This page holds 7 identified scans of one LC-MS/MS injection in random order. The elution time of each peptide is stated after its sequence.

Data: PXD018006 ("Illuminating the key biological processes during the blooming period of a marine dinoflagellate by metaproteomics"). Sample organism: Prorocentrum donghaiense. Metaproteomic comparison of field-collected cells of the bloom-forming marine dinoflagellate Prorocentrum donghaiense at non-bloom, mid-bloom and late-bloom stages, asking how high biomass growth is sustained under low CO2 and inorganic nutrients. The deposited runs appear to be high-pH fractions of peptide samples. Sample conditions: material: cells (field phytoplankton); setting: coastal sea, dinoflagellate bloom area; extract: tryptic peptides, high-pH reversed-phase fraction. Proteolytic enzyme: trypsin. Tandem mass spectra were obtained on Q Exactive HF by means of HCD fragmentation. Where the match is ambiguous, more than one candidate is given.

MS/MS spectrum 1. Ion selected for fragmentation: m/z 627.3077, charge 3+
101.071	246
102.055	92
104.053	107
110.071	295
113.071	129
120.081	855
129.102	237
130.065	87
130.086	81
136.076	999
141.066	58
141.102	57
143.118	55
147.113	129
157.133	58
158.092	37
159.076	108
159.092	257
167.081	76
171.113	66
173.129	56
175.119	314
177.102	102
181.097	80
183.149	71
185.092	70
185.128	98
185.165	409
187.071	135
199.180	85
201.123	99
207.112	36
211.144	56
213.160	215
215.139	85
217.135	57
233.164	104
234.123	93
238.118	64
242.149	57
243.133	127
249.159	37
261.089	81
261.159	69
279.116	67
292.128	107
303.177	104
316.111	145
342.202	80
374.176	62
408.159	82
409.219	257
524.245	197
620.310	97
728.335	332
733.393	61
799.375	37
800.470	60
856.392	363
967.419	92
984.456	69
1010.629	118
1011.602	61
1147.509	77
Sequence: VLEMFIYQGAGFDYAR
Est. probability: 99%
Fragment assignments: 136.076 is imm(Y); 120.081 is imm(F); 185.165 is a(2); 856.392 is y(8); 728.335 is y(6); 175.119 is y(1); 409.219 is y(3); 101.071 is imm(Q); 213.160 is b(2); 524.245 is y(4); 243.133 is int. LE; 104.053 is imm(M); 292.128 is int. YQ; 233.164 is int. FI-CO; 620.310 is b(5); 102.055 is imm(E); 967.419 is y(9)-NH3; 215.139 is int. LE-CO; 408.159 is int. EMF; 261.089 is int. EM; 342.202 is b(3); 1147.509 is y(10); 261.159 is int. FI; 984.456 is y(9); 279.116 is int. MF; 374.176 is int. LEM; 733.393 is b(6); 158.092 is y(1)-NH3; 799.375 is y(7)
RT (min): 52.3

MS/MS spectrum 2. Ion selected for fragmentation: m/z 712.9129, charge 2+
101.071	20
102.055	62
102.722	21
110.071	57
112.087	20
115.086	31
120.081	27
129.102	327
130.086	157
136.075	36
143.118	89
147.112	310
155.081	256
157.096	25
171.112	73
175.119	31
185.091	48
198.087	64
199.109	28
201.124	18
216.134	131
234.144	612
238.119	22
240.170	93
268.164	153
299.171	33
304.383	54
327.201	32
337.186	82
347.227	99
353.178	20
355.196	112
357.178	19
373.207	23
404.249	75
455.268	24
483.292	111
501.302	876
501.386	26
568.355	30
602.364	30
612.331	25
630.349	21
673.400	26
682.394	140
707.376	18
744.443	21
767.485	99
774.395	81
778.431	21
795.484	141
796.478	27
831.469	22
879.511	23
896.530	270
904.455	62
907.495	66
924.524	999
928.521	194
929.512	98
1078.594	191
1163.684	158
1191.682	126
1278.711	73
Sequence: RINALNLEPGLSK
Est. probability: 99%
Fragment assignments: 924.524 is b(8); 501.302 is y(5); 234.144 is y(2); 129.102 is y(1)-H2O; 147.112 is y(1); 896.530 is a(8); 155.081 is int. PG; 1078.594 is b(10); 1163.684 is a(11); 130.086 is y(1)-NH3; 268.164 is int. PGL; 795.484 is b(7); 682.394 is b(6); 216.134 is y(2)-H2O; 1191.682 is b(11); 355.196 is int. PGLS; 483.292 is y(5)-H2O; 767.485 is a(7); 347.227 is y(3); 143.118 is int. GL-CO; 404.249 is y(4); 1278.711 is b(12); 171.112 is int. GL; 907.495 is b(8)-NH3; 102.055 is imm(E); 299.171 is int. INA; 568.355 is b(5); 612.331 is y(6)-H2O; 455.268 is b(4); 630.349 is y(6); 112.087 is imm(R-NH3); 357.178 is int. NLE; 201.124 is int. LS
RT (min): 32.3

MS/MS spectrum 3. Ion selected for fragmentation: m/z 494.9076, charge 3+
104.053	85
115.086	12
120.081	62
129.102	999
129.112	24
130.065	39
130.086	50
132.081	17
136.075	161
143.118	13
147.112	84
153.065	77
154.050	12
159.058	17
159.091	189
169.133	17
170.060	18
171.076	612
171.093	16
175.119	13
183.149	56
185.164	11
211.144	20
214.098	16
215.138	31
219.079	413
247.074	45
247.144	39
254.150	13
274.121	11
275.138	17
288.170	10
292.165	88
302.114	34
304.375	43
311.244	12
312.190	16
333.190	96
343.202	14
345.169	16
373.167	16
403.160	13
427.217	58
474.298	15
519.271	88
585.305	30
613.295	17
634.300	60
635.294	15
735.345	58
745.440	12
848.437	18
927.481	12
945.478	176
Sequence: DMYKPLTDWWK
Est. probability: 99%
Fragment assignments: 129.102 is y(1)-H2O; 219.079 is a(2); 159.091 is imm(W); 945.478 is y(7); 136.075 is imm(Y); 333.190 is y(2); 519.271 is y(3); 104.053 is imm(M); 147.112 is y(1); 634.300 is y(4); 735.345 is y(5); 427.217 is int. PLTD; 130.086 is y(1)-NH3; 247.074 is b(2); 848.437 is y(6); 613.295 is int. PLTDW; 312.190 is int. PLT; 635.294 is b(5); 403.160 is int. TDW; 927.481 is y(7)-H2O
RT (min): 45.5

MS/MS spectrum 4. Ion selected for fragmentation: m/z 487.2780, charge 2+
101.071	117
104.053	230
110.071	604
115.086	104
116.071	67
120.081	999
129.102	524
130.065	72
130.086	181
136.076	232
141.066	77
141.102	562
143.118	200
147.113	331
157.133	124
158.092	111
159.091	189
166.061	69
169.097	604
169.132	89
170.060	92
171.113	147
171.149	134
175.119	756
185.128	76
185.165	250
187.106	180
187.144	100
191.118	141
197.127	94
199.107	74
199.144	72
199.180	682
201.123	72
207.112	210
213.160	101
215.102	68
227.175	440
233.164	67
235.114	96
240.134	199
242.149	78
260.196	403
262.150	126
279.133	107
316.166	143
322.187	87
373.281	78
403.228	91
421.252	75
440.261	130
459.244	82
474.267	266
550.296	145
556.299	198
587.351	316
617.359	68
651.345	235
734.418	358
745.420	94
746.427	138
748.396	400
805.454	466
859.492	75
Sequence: APAFLALDR
Est. probability: 99%
Fragment assignments: 120.081 is imm(F); 175.119 is y(1); 169.097 is b(2); 141.102 is a(2); 805.454 is y(7); 734.418 is y(6); 587.351 is y(5); 474.267 is y(4); 240.134 is b(3); 316.166 is int. PAF; 158.092 is y(1)-NH3; 403.228 is y(3)
RT (min): 37.6

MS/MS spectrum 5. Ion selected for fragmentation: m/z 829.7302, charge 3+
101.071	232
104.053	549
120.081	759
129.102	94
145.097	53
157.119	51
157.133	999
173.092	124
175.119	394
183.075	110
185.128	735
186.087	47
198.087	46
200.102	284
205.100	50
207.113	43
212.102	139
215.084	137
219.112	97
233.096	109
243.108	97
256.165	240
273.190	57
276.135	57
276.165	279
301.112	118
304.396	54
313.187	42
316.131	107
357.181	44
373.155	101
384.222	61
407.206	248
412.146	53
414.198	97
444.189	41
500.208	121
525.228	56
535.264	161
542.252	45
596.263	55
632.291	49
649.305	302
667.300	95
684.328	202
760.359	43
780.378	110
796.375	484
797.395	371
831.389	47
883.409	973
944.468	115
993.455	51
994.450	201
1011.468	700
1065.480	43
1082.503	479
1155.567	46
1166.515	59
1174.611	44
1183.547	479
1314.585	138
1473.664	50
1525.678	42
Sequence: AIAQGNELFAGTMTAQSFNQMTR
Est. probability: 99%
Fragment assignments: 157.133 is a(2); 883.409 is y(7); 120.081 is imm(F); 185.128 is b(2); 1011.468 is y(8); 104.053 is imm(M); 796.375 is y(6); 1082.503 is y(9); 1183.547 is y(10); 175.119 is y(1); 649.305 is y(5); 200.102 is int. AQ; 276.165 is y(2); 407.206 is y(3); 256.165 is b(3); 101.071 is imm(Q); 684.328 is b(7); 535.264 is y(4); 1314.585 is y(11); 215.084 is int. TM-H2O; 173.092 is int. TA; 301.112 is int. GNE; 780.378 is b(8)-NH3; 233.096 is int. TM; 219.112 is int. FA; 243.108 is int. NQ; 414.198 is int. GNEL; 667.300 is b(7)-NH3; 384.222 is b(4); 1166.515 is y(10)-NH3; 276.135 is int. FAG; 145.097 is int. TA-CO; 993.455 is y(8)-H2O; 205.100 is int. TM-CO; 186.087 is int. QG; 1155.567 is b(12)-H2O; 1065.480 is y(9)-NH3; 1525.678 is y(14)-H2O; 313.187 is int. IAQ
RT (min): 44.5

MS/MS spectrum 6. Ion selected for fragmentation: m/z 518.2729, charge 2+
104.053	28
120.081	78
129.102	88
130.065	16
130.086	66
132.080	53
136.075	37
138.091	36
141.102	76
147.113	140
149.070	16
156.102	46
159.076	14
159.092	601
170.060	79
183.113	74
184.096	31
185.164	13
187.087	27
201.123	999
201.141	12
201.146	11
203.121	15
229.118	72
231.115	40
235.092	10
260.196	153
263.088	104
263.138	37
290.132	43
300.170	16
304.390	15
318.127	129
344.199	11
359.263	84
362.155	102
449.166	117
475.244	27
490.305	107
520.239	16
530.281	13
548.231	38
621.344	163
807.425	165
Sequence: DLWMMVLK
Est. probability: 99%
Fragment assignments: 201.123 is a(2); 159.092 is imm(W); 807.425 is y(6); 621.344 is y(5); 260.196 is y(2); 147.113 is y(1); 318.127 is int. WM; 449.166 is int. WMM; 490.305 is y(4); 263.088 is int. MM; 362.155 is int. MMV; 129.102 is y(1)-H2O; 359.263 is y(3); 229.118 is b(2); 130.086 is y(1)-NH3; 290.132 is int. WM-CO; 231.115 is int. MV; 548.231 is int. WMMV; 104.053 is imm(M); 475.244 is int. MMVL; 300.170 is int. LW; 203.121 is int. MV-CO; 344.199 is int. MVL; 235.092 is int. MM-CO
RT (min): 53.6

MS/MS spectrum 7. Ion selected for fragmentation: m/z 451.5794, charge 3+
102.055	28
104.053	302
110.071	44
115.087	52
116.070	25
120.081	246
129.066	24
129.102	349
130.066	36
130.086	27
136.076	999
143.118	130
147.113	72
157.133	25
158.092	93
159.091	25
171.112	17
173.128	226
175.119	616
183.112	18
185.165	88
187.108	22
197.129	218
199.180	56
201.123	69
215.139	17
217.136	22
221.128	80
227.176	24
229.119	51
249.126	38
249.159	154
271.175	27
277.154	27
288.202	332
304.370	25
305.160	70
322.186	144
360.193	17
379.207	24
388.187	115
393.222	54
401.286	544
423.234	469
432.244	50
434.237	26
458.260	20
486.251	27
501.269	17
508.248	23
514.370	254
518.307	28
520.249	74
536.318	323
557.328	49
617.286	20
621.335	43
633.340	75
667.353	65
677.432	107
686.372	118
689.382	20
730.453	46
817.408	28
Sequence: SLKLDEMLTFR
Est. probability: 99%
Fragment assignments: 175.119 is y(1); 423.234 is y(3); 536.318 is y(4); 104.053 is imm(M); 120.081 is imm(F); 173.128 is a(2); 322.186 is y(2); 686.372 is b(6); 158.092 is y(1)-NH3; 305.160 is y(2)-NH3; 201.123 is b(2); 667.353 is y(5); 557.328 is b(5); 518.307 is y(4)-H2O; 102.055 is imm(E); 817.408 is b(7); 486.251 is int. KLDE; 183.112 is b(2)-H2O
RT (min): 42.3